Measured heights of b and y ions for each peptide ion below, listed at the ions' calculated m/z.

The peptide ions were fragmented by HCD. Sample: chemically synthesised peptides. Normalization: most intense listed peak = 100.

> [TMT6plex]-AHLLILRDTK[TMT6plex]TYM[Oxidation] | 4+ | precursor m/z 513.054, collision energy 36
  mz:166.053, height:13, ion:y1
  mz:219.637, height:19, ion:b2^2+
  mz:276.179, height:16, ion:b3^2+
  mz:301.207, height:18, ion:b1
  mz:329.117, height:5, ion:y2
  mz:332.721, height:7, ion:b4^2+
  mz:389.263, height:3, ion:b5^2+
  mz:438.266, height:100, ion:b2
  mz:540.684, height:7, ion:b10^3+
  mz:551.350, height:23, ion:b3
  mz:574.366, height:16, ion:b11^3+
  mz:580.303, height:2, ion:y7^2+
  mz:628.721, height:10, ion:b12^3+
  mz:636.845, height:13, ion:y8^2+
  mz:664.434, height:5, ion:b4
  mz:693.387, height:34, ion:y9^2+
  mz:749.929, height:19, ion:y10^2+
  mz:777.518, height:1, ion:b5
  mz:806.471, height:2, ion:y11^2+

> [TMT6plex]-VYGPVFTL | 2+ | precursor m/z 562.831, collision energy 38
  mz:132.102, height:14, ion:y1
  mz:233.150, height:42, ion:y2
  mz:329.239, height:28, ion:b1
  mz:492.302, height:19, ion:b2
  mz:549.323, height:96, ion:b3
  mz:646.376, height:11, ion:b4
  mz:745.445, height:100, ion:b5
  mz:892.513, height:17, ion:b6
  mz:993.561, height:1, ion:b7

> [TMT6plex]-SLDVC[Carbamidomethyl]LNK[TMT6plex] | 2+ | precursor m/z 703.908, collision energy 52
  mz:317.202, height:74, ion:b1
  mz:376.276, height:16, ion:y1
  mz:430.286, height:18, ion:b2
  mz:490.319, height:8, ion:y2
  mz:545.313, height:100, ion:b3
  mz:603.403, height:2, ion:y3
  mz:644.382, height:7, ion:b4
  mz:763.433, height:1, ion:y4
  mz:804.412, height:4, ion:b5